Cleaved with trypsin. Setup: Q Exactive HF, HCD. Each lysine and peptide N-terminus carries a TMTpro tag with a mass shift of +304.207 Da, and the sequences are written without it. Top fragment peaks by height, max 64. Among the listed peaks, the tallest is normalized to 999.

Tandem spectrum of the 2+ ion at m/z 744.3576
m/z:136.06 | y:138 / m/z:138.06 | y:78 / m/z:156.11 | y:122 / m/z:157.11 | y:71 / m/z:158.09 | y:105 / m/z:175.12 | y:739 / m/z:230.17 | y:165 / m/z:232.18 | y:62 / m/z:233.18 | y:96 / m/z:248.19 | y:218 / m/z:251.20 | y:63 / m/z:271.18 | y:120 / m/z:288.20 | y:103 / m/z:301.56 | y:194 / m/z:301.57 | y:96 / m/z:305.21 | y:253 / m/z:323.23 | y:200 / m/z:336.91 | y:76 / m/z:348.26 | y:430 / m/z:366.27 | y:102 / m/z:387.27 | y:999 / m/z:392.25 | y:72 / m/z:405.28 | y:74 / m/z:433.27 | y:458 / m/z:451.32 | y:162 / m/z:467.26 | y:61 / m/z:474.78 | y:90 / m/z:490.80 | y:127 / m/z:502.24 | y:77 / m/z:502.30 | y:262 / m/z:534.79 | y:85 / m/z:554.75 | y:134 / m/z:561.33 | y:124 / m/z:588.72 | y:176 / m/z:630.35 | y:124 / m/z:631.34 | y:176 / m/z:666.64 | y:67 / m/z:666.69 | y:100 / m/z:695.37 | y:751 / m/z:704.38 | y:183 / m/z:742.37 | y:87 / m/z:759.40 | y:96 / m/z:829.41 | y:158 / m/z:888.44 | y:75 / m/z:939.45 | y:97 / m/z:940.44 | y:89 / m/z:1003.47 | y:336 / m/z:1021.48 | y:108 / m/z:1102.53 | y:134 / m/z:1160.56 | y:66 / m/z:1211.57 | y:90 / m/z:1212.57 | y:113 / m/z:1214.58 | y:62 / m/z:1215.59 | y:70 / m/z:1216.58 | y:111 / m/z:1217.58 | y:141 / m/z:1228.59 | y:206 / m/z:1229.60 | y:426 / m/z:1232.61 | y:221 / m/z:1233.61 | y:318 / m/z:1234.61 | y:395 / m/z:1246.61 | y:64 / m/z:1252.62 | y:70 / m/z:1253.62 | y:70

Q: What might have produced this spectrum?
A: QQS[Phospho]EEDVLR (prob. 99%)

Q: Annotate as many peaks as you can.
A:
m/z 387.27: y3
m/z 695.37: prec-98^2+
m/z 175.12: y1
m/z 433.27: b1
m/z 1003.47: b6-98
m/z 502.30: y4
m/z 305.21: tag ion
m/z 631.34: y5
m/z 829.41: y7-98
m/z 1102.53: b7-98
m/z 630.35: b3-98
m/z 561.33: b2
m/z 271.18: y2-17
m/z 158.09: y1-17
m/z 288.20: y2
m/z 759.40: b4-98
m/z 742.37: y6-18
m/z 888.44: b5-98
m/z 405.28: a1
m/z 157.11: y1-18

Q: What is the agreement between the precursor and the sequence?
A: With a calculated m/z of 744.3567, the error comes to +1.1 ppm.

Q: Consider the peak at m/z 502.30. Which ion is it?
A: m/z 502.30 is labelled y4, which refers to the last 4 residues (DVLR), charge 1+.

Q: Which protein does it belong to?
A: CUGBP, Elav-like family member 5 (Celf5, A0A5F8MPH2), residues 106 to 114.